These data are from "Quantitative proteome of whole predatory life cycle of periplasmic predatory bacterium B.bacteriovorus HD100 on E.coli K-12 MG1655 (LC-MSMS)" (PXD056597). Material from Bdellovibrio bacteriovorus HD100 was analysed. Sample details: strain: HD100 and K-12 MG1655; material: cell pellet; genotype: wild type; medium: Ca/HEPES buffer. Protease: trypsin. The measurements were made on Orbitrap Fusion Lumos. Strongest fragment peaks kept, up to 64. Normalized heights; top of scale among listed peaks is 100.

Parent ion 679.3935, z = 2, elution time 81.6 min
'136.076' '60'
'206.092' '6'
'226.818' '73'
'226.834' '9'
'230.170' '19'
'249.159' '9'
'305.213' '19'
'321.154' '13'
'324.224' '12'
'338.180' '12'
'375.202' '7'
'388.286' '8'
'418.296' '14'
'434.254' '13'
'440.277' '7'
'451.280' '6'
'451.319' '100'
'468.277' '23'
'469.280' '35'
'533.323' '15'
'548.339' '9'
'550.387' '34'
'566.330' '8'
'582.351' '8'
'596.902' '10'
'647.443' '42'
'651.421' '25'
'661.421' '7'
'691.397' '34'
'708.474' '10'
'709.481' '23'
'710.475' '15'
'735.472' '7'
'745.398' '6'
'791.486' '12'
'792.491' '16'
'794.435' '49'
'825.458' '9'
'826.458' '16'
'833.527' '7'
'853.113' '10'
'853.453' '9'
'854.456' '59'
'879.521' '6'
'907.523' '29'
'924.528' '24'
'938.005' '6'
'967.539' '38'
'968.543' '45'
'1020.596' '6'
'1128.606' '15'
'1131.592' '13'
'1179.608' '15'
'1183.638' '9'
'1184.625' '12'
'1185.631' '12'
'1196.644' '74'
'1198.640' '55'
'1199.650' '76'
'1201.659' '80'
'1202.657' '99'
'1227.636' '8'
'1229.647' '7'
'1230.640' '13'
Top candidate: [TMTpro]-EVFNLIYR, 98%
PTMs: a TMTpro tag on the N-terminus | Theoretical neutral mass: 1356.7726 Da | Matched intensity: 17% | Bonds covered: 5 of 7 | Protein: Acetoacetate metabolism regulatory protein atoC (atoC, Q6MMW8) | Position in protein: 157-164 | Taxon: Bdellovibrio bacteriovorus | Precursor neutral mass: 1356.772 Da
Annotated peaks:
immonium Y: 136.08
intact tag: 305.21
y2-NH3: 321.15
y2: 338.18
b1: 434.25
b2: 533.32
b4: 794.44
y6: 825.46
a5: 879.52
b5: 907.52
y7: 924.53
b6: 1020.60
Further peaks fit a co-eluting peptide: [TMTpro]-LESGYLYLGSPVK[TMTpro], 3+, precursor 678.73. Ions: y1 451.32, y2 550.39, y3 647.44, y5 791.49, b5 854.46, b6 967.54